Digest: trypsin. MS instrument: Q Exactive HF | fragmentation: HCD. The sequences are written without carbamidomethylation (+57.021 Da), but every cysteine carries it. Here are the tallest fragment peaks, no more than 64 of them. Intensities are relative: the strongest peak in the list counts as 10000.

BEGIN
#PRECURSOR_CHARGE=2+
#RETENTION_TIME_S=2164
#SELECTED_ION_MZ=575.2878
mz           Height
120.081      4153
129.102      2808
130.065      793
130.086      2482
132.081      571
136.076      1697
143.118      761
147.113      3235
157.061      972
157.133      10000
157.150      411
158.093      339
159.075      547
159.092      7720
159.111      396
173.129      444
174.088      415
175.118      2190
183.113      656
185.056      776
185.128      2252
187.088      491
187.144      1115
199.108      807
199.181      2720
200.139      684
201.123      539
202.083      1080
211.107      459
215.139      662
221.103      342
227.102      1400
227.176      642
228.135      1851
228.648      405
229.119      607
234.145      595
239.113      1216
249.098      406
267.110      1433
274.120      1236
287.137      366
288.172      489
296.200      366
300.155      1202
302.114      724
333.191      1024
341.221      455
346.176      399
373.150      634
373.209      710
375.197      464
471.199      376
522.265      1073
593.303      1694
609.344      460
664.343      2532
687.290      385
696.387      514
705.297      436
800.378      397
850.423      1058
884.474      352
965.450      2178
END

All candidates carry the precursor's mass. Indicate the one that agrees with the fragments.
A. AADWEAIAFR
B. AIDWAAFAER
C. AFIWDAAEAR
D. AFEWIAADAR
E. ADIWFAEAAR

Candidate B.

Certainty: 0.99
Marked peaks: immonium F (120.081), a2 (157.133), y1-NH3 (158.093), immonium W (159.092), y1 (175.118), b2 (185.128), internal ID-CO (201.123), internal ID (229.119), internal DW-CO (274.120), y2-NH3 (287.137), b3 (300.155), internal DW (302.114), internal DWA (373.150), y3 (375.197), y4 (522.265), y5 (593.303), y6 (664.343), y7 (850.423), y8 (965.450)